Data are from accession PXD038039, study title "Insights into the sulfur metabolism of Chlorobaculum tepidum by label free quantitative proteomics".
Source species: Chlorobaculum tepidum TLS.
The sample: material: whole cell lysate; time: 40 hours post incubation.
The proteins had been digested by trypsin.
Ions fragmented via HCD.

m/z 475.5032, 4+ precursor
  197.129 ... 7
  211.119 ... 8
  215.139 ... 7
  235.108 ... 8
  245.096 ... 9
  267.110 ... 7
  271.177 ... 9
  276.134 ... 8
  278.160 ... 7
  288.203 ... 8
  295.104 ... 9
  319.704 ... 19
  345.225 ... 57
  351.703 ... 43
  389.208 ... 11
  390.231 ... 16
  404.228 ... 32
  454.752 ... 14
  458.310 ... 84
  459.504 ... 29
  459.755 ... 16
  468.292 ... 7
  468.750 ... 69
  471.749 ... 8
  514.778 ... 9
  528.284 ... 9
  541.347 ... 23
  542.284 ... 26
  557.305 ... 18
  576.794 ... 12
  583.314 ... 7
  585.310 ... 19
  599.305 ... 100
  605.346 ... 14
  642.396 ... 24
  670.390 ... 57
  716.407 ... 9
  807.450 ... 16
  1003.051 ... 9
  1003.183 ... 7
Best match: ARIESLHEFNPM[Oxidation]LGLR - 0.99
Mods: oxidation on M12; Calculated monoisotopic mass: 1897.9833 Da; Intensity explained: 80%; Bonds covered: 10 of 15; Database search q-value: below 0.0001; Source protein: Pyruvate, phosphate dikinase (ppd, Q8KBV0); Protein's organism: Chlorobaculum tepidum; Observed mass: 1897.984 Da; Order taken from the database: A1-S5, L15-R16
Fragment ions: 211.119: b2-NH3+; 245.096: PM[Oxidation] internal; 267.110: HE internal; 271.177: y2-NH3+; 288.203: y2+; 319.704: y6-CH4SO++; 345.225: y3+; 351.703: y6++; 404.228: b7++; 458.310: y4+; 459.504: precursor-CH4SO++++; 459.755: precursor-CH4SO++++ 13C; 468.750: b8++; 528.284: PM[Oxidation]LGL internal; 541.347: y5-CH4SO+; 542.284: b9++; 557.305: b5+; 599.305: b10++; 605.346: y5+; 642.396: a6+; 670.390: b6+; 807.450: b7+